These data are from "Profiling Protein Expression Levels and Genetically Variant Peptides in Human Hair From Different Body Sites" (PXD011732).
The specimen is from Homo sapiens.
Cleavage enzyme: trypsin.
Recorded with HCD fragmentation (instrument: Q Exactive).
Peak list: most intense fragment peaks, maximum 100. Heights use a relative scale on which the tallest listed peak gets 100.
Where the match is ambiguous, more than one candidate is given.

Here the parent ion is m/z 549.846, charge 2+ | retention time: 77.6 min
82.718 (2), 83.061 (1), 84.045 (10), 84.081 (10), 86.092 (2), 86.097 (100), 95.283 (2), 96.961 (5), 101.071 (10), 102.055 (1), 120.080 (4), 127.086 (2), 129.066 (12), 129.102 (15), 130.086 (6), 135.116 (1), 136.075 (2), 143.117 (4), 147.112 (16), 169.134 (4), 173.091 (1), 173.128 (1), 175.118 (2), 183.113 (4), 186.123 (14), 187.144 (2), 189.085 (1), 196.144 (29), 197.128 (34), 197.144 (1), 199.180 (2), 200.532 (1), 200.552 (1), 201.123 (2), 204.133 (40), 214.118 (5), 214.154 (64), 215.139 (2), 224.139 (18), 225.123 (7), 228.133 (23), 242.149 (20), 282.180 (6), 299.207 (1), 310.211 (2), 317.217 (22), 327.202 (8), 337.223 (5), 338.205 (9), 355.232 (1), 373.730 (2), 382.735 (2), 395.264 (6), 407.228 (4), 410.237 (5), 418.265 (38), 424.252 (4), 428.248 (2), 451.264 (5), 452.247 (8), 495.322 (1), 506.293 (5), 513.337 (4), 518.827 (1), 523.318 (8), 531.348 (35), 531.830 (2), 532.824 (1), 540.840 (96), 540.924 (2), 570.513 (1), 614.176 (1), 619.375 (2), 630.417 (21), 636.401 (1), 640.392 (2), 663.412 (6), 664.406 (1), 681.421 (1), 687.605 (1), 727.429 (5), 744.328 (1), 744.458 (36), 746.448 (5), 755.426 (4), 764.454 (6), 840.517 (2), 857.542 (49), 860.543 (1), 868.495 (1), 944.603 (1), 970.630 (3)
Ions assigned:
ion	m/z
y1	147.11
y2	204.13
y3	317.22
y4	418.27
y5	531.35
y6	630.42
y7	744.46
y8	857.54
y9	970.63
b2	242.15
b3	355.23
b6	681.42
y1-H2O	129.10
y1-NH3	130.09
y2-H2O	186.12
y3-H2O	299.21
y5-H2O	513.34
y7-NH3	727.43
y8-NH3	840.52
b2-H2O	224.14
b2-NH3	225.12
b3-H2O	337.22
b3-NH3	338.21
b4-H2O	451.26
b4-NH3	452.25
b6-H2O	663.41
b6-NH3	664.41
a1	101.07
a2	214.15
parent-H2O²⁺	540.84
int LT-CO	187.14
int LT-H2O	197.13
int NV	214.12
int LT	215.14
int LN	228.13
int LNV	327.20
int NVLT	428.25
immonium Q-NH3	84.05
immonium K-NH3	84.08
immonium L/I	86.10
Peptide: QILNVLTLGK
Match confidence: 0.99
Elemental formula: C50H91N13O14; Matched intensity: 82%; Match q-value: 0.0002; Protein match: Keratin, type I cytoskeletal 39 (KRT39, Q6A163); Taxon: Homo sapiens; Order not fixed by the main ion series: none